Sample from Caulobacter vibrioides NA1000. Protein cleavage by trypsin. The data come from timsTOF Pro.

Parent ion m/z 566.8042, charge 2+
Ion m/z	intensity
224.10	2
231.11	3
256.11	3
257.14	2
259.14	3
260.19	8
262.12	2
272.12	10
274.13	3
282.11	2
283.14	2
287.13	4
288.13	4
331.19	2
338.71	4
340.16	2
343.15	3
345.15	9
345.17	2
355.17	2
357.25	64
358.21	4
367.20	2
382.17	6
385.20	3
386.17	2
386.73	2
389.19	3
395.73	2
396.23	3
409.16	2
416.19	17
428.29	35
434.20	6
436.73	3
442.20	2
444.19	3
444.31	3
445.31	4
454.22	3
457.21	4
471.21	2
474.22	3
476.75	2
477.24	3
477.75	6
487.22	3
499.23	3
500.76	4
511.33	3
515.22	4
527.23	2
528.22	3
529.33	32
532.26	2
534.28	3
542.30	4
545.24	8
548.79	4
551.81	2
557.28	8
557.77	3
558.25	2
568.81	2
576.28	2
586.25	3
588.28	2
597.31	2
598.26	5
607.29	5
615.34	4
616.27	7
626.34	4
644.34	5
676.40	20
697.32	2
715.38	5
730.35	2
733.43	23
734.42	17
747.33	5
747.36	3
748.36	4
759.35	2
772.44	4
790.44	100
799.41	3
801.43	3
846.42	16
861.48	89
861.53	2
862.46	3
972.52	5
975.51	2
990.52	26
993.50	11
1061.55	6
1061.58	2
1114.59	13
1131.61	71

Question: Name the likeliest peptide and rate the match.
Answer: AAEAGGFTAPLK
Estimated confidence: secure, 99%

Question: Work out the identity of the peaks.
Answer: {"y2": 260.19, "internal-GGF": 262.12, "b3": 272.12, "y6²⁺": 338.71, "y3": 357.25, "y7-H2O²⁺": 358.21, "b5-H2O": 382.17, "y8-H2O²⁺": 386.73, "y8²⁺": 395.73, "y4": 428.29, "b6": 457.21, "y5-H2O": 511.33, "y5": 529.33, "y6": 676.40, "y7": 733.43, "y8-H2O": 772.44, "y8": 790.44, "y9": 861.48, "y10-H2O": 972.52, "y10": 990.52, "y11": 1061.55}